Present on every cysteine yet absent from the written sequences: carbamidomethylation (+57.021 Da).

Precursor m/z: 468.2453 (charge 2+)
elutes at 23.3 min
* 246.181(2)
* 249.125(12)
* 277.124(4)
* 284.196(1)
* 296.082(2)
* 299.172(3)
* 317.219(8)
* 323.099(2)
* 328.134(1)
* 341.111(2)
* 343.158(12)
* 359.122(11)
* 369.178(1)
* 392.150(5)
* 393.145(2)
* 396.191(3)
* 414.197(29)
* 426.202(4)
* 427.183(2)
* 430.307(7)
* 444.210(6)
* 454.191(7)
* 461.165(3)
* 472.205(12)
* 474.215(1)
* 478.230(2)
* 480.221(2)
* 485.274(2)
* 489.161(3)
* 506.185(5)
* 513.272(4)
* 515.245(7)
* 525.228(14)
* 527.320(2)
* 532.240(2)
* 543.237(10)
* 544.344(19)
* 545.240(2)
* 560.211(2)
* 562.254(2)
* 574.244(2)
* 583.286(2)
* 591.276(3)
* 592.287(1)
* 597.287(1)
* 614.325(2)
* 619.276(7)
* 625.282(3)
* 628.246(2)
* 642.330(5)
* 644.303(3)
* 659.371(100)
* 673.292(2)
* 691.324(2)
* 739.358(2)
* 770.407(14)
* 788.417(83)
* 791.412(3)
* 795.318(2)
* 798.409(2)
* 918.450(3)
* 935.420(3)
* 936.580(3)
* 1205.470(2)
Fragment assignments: 246.181 [y2], 317.219 [y3], 430.307 [y4], 544.344 [y5], 659.371 [y6], 788.417 [y7], 392.150 [b3], 506.185 [b4], 619.276 [b5], 527.320 [y5-NH3], 770.407 [y7-H2O], 489.161 [b4-NH3], 673.292 [b6-NH3], 249.125 [a2], 591.276 [a5], 284.196 [internal IAV], 299.172 [internal NIA], 341.111 [internal EDN-H2O], 359.122 [internal EDN], 414.197 [internal DNIA], 472.205 [internal EDNI]
Peptide call: FEDNIAVK
Match confidence: 99%
Molecular formula: C42H66N10O14
Monoisotopic mass: 934.4760 Da
Precursor mass error: +0.1 ppm
Precursor neutral mass: 934.476 Da
Residues whose order the peaks leave open: V7-K8

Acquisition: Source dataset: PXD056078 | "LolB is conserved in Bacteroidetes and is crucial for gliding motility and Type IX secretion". Taxonomy: Flavobacterium johnsoniae. The peptides result from digestion with trypsin. For these measurements the instrument was timsTOF Pro.